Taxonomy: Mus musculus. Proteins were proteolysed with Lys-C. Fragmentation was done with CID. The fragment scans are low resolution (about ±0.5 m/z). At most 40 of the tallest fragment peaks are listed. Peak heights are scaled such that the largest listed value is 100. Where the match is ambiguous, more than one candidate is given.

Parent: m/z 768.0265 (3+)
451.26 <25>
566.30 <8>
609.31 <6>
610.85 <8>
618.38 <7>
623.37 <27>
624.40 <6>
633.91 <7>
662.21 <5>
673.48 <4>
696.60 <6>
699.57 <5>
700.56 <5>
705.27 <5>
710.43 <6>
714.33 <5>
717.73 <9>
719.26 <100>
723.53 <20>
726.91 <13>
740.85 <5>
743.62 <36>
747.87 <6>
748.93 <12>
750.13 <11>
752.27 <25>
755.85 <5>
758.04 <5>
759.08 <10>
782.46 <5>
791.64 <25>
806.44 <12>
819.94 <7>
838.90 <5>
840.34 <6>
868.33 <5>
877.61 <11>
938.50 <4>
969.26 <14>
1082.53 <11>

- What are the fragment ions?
  - 451.26: y1
- 566.30: y2
- 610.85: y8++
- 618.38: y9-H3PO4++
- 623.37: y3
- 624.40: y3 M+1
- 633.91: b9-H3PO4++
- 662.21: b10-H3PO4++
- 726.91: b11-H3PO4++
- 748.93: y10++
- 752.27: y4
- 791.64: b12-H3PO4++
- 806.44: b5
- 819.94: b13-H3PO4++
- 840.34: b12++
- 877.61: b14-H3PO4++
- 938.50: y6
- 1082.53: b7

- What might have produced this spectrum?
  [TMTpro]-LSDGEYIS[Phospho]DGEEGDK[TMTpro], confident

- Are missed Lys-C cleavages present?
  Missed cleavages: none.

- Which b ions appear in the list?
  b5, b7 and b12.